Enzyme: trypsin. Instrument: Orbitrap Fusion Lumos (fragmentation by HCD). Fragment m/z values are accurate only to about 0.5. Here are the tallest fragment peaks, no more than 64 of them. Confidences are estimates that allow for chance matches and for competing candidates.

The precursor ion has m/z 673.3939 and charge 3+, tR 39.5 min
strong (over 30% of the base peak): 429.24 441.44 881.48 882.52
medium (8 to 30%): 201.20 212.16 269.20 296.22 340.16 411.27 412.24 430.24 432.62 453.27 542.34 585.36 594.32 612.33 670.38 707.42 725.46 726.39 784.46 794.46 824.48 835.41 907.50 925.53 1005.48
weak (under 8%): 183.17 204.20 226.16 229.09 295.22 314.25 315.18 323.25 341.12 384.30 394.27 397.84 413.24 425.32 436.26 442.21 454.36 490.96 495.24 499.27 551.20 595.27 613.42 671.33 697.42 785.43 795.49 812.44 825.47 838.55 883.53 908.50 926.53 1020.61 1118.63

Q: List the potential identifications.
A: LSLPGTGVSLLVPNGAIPQGK
Conf.: 99%

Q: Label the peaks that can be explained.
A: 204.20 [y2], 429.24 [y4], 542.34 [y5], 670.38 [y7], 784.46 [y8], 881.48 [y9], 441.44 [y9²⁺], 490.96 [y10²⁺], 201.20 [b2], 314.25 [b3], 411.27 [b4], 812.44 [b9], 925.53 [b10], 412.24 [y4-NH3], 183.17 [b2-H2O], 296.22 [b3-H2O], 707.42 [b8-H2O], 794.46 [b9-H2O], 907.50 [b10-H2O], 1020.61 [b11-H2O], 725.46 [b8 or y15²⁺], 413.24 [y4-NH3 13C], 430.24 [y4 13C], 671.33 [y7 13C], 785.43 [y8 13C], 882.52 [y9 13C], 908.50 [b10-H2O 13C], 926.53 [b10 13C]

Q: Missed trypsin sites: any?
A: No, none.

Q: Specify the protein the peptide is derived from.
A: Netrin receptor UNC5B (Unc5b, Q8K1S3), residues 556 to 576.